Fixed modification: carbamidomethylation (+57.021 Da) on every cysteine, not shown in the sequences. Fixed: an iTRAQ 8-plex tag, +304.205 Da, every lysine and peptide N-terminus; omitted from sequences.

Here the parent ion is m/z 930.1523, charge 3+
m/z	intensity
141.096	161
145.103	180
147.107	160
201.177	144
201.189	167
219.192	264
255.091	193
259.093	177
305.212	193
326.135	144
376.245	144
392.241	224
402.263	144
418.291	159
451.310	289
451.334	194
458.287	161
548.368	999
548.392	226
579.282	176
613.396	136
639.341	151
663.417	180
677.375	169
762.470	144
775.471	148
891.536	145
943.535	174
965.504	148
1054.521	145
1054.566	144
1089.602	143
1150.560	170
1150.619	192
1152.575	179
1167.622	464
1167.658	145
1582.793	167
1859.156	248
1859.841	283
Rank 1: LEEYGSAIQDATMAIEVDPK
Confidence in the match: 90%
Elemental formula: C108[13C]14H198N28[15N]2O41S
Calculated monoisotopic mass: 2787.4462 Da
Mass error: -4.0 ppm
Measured neutral mass: 2787.435 Da
Fragment assignments:
141.096	161	none
145.103	180	none
147.107	160	none
201.177	144	none
201.189	167	none
219.192	264	none
255.091	193	none
259.093	177	none
305.212	193	whole tag
326.135	144	none
376.245	144	none
392.241	224	none
402.263	144	none
418.291	159	b1
451.310	289	y1
451.334	194	none
458.287	161	none
548.368	999	y2
548.392	226	none
579.282	176	none
613.396	136	none
639.341	151	none
663.417	180	none
677.375	169	none
762.470	144	y4
775.471	148	none
891.536	145	none
943.535	174	none
965.504	148	b6-H2O
1054.521	145	b7
1054.566	144	none
1089.602	143	none
1150.560	170	none
1150.619	192	none
1152.575	179	none
1167.622	464	b8
1167.658	145	none
1582.793	167	b12
1859.156	248	none
1859.841	283	none

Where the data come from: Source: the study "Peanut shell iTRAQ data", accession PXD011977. The sample was taken from Arachis hypogaea. Enzymatic digestion was performed using trypsin. The peptides were measured on TripleTOF 5600.